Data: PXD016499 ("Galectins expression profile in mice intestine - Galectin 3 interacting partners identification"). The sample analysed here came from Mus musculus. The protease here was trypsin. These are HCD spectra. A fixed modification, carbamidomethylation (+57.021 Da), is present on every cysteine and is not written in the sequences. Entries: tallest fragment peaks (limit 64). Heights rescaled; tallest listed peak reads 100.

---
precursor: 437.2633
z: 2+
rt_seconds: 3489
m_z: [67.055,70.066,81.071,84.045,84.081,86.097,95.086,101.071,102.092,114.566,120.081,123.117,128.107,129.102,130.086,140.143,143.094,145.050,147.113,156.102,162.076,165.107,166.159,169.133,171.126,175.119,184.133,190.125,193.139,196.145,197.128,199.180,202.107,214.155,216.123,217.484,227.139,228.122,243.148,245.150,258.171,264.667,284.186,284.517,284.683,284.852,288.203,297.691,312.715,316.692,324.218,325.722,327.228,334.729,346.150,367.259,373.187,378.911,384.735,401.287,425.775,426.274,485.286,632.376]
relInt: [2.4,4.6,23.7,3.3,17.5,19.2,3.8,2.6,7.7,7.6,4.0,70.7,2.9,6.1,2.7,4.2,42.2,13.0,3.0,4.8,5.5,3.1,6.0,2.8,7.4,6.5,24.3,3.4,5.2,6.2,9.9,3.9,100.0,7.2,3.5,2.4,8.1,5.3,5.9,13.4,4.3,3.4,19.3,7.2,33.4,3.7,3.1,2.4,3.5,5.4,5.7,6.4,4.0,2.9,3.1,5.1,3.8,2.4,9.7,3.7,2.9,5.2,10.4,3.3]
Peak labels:
  70.066 Imm-P
  84.045 Imm-Q-NH3
  84.081 Imm-K-NH3
  86.097 Imm-L/I
  101.071 a1
  120.081 Imm-F
  129.102 y1-H2O
  130.086 y1-NH3
  147.113 y1
  214.155 a2
  316.692 y5²⁺
  632.376 y5
Putative peptide: QLPFQLK, likely
Neutral mass: 872.512 Da